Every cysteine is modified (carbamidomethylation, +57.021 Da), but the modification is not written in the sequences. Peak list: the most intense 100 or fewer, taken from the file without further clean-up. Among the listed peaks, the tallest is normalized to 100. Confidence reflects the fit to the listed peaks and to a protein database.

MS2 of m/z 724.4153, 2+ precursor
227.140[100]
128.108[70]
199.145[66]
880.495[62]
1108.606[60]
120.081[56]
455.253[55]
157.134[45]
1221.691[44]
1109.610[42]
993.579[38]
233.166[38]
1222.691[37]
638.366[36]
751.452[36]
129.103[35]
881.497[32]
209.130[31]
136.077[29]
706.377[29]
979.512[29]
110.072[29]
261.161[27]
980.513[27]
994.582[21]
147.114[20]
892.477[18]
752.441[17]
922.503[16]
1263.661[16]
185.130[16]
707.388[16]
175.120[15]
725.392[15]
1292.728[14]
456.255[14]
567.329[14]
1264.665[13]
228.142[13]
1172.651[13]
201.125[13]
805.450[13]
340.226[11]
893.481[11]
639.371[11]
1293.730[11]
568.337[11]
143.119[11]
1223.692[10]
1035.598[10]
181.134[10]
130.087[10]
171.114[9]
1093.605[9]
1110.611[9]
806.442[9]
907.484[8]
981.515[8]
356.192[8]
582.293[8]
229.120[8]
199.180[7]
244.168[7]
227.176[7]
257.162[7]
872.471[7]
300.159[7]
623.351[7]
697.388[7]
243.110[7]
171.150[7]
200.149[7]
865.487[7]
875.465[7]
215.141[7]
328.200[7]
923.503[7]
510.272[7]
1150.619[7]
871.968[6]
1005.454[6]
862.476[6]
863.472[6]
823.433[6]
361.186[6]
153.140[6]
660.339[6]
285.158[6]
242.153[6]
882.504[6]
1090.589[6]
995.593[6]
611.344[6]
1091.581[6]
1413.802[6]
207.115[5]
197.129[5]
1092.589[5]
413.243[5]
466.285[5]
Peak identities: 128.108 a1, 129.103 y1-H2O, 130.087 y1-NH3, 136.077 imm Y, 147.114 y1, 157.134 internal-AL-CO, 185.130 internal-AL, 199.145 a2, 200.149 a2 M+1, 201.125 internal-LD-CO, 209.130 b2-H2O, 227.140 b2, 228.142 b2 M+1, 229.120 internal-LD, 300.159 internal-ALD, 340.226 b3, 413.243 internal-ALDI, 455.253 b4, 456.255 b4 M+1, 466.285 y3, 567.329 y4, 568.337 y4 M+1, 611.344 y10++, 638.366 y5, 639.371 y5 M+1, 751.452 y6, 862.476 y7-H2O, 863.472 y7-H2O M+1, 880.495 y7, 881.497 y7 M+1, 882.504 y7 M+2, 993.579 y8, 994.582 y8 M+1, 995.593 y8 M+2, 1090.589 y9-H2O, 1108.606 y9, 1109.610 y9 M+1, 1110.611 y9 M+2, 1221.691 y10, 1222.691 y10 M+1, 1223.692 y10 M+2, 1292.728 y11, 1293.730 y11 M+1
Best match: (ac)-LALDIEIATYRK [85%] / none of these [15%]
Precursor mass error: +5.4 ppm
Explained intensity: 62%
Bonds covered: 10 of 11
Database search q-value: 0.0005
Residues whose order the peaks leave open: Y10-R11

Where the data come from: Biological source: Homo sapiens. Sample details: material: integrin adhesion complexes from keratinocytes; time: 72 h culture; extract: DTBP-crosslinked integrin adhesion complex isolation, in-gel trypsin digestion. Cleaved with trypsin. The experiment used Q Exactive HF as its mass spectrometer.